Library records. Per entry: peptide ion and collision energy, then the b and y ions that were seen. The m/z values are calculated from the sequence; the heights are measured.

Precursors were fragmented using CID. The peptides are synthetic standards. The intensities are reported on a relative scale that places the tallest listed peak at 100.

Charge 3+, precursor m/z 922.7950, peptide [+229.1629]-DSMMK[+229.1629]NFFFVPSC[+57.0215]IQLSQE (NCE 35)
363.151  2 y3
583.309  1 b6++
604.294  1 y5
656.843  2 b7++
730.378  7 b8++
803.912  19 b9++
853.446  100 b10++
877.408  1 y7
901.972  3 b11++
945.488  3 b12++
1025.504  2 b13++
1061.493  31 y9
1082.046  6 b14++
1146.075  8 b15++
1160.562  7 y10
1202.617  15 b16++
1246.133  2 b17++
1307.630  2 y11

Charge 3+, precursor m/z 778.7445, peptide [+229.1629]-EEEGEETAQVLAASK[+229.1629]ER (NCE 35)
304.162  2 y2
331.213  10 y3++
359.213  23 b1
374.729  3 y4++
410.248  7 y5++
445.766  13 y6++
488.255  34 b2
502.309  24 y7++
551.843  11 y8++
615.872  21 y9++
617.298  71 b3
651.391  15 y10++
661.419  11 y3
674.319  22 b4
701.914  36 y11++
748.451  35 y4
766.436  39 y12++
803.362  69 b5
819.489  56 y5
830.957  16 y13++
859.468  80 y14++
890.526  80 y6
923.989  54 y15++
932.405  60 b6
988.510  62 y16++
1003.610  88 y7
1016.036  25 b15++
1033.452  22 b7
1080.557  100 b16++
1102.678  33 y8
1104.489  34 b8
1230.737  14 y9
1232.548  37 b9
1301.774  5 y10
1331.616  20 b10
1402.822  4 y11
1444.700  7 b11
1515.738  4 b12
1531.864  2 y12
1586.775  3 b13
1717.928  1 y14

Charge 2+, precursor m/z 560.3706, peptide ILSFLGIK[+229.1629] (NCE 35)
227.175  5 b2
314.207  5 b3
330.236  5 y4++
376.276  100 y1
403.771  5 y5++
447.287  16 y6++
461.276  23 b4
489.360  30 y2
503.829  5 y7++
574.360  23 b5
631.381  17 b6
659.465  22 y4
744.465  30 b7
806.534  9 y5
893.566  19 y6

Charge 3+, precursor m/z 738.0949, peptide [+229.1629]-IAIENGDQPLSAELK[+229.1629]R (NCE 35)
323.234  6 y3++
343.254  16 b1
414.291  25 b2
423.274  1 y5++
466.790  6 y6++
523.332  2 y7++
527.375  25 b3
532.377  1 y2
571.858  28 y8++
635.888  85 y9++
645.461  20 y3
656.418  22 b4
693.401  3 y10++
721.912  6 y11++
770.461  15 b5
774.503  3 y4
778.933  26 y12++
827.482  10 b6
843.455  22 y13++
845.541  7 y5
899.997  26 y14++
932.573  12 y6
935.515  64 y15++
942.509  100 b7
1019.583  21 b15++
1045.657  6 y7
1070.568  19 b8
1142.709  18 y8
1270.768  4 y9
1280.705  1 b10
1567.817  1 b13

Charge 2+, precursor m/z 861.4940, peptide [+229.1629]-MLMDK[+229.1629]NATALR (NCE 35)
288.203  1 y2
359.240  5 y3
361.211  17 b1
460.288  5 y4
474.295  16 b2
501.816  94 y7++
531.325  7 y5
539.314  2 b5++
559.330  8 y8++
596.335  1 b6++
605.335  10 b3
624.850  3 y9++
631.854  5 b7++
645.368  9 y6
681.392  15 y10++
682.378  13 b8++
717.896  24 b9++
720.362  100 b4
774.438  28 b10++
1002.626  94 y7
1077.620  7 b5
1117.653  16 y8
1191.663  7 b6
1248.693  17 y9
1262.700  5 b7
1361.777  18 y10
1363.748  7 b8
1434.785  7 b9
1547.869  27 b10